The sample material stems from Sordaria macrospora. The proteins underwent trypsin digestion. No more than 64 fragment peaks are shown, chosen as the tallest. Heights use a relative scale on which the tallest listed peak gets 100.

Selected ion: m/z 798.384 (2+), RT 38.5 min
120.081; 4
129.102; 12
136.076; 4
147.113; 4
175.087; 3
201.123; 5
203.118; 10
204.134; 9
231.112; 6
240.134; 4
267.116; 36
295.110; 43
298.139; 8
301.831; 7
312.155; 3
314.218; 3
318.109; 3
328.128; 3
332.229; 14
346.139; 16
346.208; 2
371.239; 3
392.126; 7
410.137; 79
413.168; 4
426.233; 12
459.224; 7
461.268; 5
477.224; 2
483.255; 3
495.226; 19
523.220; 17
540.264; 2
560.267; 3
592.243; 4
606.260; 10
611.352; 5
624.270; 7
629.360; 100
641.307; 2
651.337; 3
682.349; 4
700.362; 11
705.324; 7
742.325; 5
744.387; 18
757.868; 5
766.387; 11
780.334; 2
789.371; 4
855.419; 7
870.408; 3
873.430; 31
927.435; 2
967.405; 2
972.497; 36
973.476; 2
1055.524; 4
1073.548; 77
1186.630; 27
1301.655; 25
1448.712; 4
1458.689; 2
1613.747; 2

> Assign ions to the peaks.
F immonium (120.08), y1-H2O (129.10), y1 (147.11), int. TV (201.12), y2 (204.13), b2-CH4SO (231.11), a2 (267.12), b2 (295.11), int. PAE (298.14), y3-H2O (314.22), y3 (332.23), b3-CH4SO (346.14), b3-H2O (392.13), b3 (410.14), int. EDPA (413.17), int. PAEK (426.23), b4-CH4SO (459.22), y4 (461.27), int. PAEKG (483.26), a4 (495.23), b4 (523.22), b5-CH4SO (560.27), b5-H2O (606.26), y6-H2O (611.35), b5 (624.27), y6 (629.36), y12++ (651.34), b6-H2O (705.32), y7 (744.39), precursor-CH4SO++ (766.39), precursor-H2O++ (789.37), y8-H2O (855.42), y8 (873.43), b8 (967.41), y9 (972.50), y10 (1073.55), y11 (1186.63), y12 (1301.66), y13 (1448.71)

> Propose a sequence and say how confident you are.
M[Oxidation]FDITVEDPAEKGK (confident)